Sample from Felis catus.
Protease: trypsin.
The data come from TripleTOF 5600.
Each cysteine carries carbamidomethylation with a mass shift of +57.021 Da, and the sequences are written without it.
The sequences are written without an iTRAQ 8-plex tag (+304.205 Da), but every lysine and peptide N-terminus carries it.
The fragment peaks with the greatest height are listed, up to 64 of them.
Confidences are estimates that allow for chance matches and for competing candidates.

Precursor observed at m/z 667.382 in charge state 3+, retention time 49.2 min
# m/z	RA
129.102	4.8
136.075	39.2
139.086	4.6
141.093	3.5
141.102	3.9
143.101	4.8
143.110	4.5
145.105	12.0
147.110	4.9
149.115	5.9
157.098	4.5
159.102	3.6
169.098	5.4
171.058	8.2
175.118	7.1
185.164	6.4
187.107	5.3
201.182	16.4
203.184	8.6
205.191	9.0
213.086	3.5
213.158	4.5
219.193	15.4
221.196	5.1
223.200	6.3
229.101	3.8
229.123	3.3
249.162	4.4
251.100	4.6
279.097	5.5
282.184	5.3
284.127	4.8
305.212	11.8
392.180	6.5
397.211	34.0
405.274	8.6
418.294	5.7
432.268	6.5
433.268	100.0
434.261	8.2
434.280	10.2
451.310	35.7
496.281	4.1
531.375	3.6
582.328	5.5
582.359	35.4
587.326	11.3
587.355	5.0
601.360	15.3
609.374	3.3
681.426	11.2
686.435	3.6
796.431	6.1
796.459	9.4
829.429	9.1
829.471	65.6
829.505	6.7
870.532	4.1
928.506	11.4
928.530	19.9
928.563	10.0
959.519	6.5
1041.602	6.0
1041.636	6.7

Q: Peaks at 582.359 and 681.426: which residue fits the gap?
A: The interval measures 99.067 and matches valine (V), residue mass 99.068.

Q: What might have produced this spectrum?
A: QPALDVLYDVMK (confidence 99%)

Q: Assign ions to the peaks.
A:
y1 451.310
y2 582.359
y3 681.426
y4 796.459
y5 959.519
b1 433.268
b3 601.360
b5 829.471
b6 928.530
b7 1041.636
a1 405.274
PA-CO internal 141.102
PA internal 169.098
VL-CO internal 185.164
VL internal 213.158
YD-CO internal 251.100
YD internal 279.097
LYD internal 392.180
PALD internal 397.211
immonium Y 136.075
cleaved tag 305.212

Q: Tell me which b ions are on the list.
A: b1, b3, b5, b6 and b7.

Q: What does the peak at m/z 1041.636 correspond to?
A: The ion observed at m/z 1041.636 is b7. It represents the first 7 residues (QPALDVL), charge 1+.

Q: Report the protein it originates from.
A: Eukaryotic translation initiation factor 3 subunit A (EIF3A, A0ABI7WQT7), residues 25 to 36.

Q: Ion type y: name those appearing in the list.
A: y1, y2, y3, y4 and y5.